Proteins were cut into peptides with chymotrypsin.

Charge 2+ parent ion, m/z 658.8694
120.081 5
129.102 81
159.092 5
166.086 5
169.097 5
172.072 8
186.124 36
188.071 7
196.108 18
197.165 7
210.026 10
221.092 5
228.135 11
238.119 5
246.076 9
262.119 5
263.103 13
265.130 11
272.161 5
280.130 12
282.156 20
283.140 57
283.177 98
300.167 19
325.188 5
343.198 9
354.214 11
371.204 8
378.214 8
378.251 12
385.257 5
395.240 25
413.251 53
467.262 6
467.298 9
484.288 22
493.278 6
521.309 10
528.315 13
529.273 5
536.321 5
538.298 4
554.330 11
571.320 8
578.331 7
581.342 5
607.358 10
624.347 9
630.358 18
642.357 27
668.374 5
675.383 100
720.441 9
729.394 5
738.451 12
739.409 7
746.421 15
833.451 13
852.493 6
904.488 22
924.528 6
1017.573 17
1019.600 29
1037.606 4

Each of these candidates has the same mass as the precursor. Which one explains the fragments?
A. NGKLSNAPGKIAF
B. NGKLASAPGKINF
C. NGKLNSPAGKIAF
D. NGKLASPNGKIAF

NGKLASAPGKINF, candidate B. Matched b and y ions stand at 6 for A, 18 for B, 6 for C and 12 for D.

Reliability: confident
Labelled peaks:
- imm(F), 120.081
- y1, 166.086
- int. AP, 169.097
- b2, 172.072
- int. GK, 186.124
- int. IN, 228.135
- y2-H2O, 262.119
- y2-NH3, 263.103
- int. LAS, 272.161
- y2, 280.130
- b3-H2O, 282.156
- b3-NH3, 283.140
- int. PGK, 283.177
- b3, 300.167
- int. LASA, 343.198
- int. APGK, 354.214
- a4, 385.257
- b4-H2O, 395.240
- b4, 413.251
- b5-NH3, 467.262
- b5, 484.288
- y4, 521.309
- b6, 571.320
- y5, 578.331
- b7-H2O, 624.347
- b7, 642.357
- y6, 675.383
- y7-NH3, 729.394
- b8, 739.409
- y7, 746.421
- y8, 833.451
- y9, 904.488
- b10, 924.528
- y10, 1017.573
- b11-H2O, 1019.600
- b11, 1037.606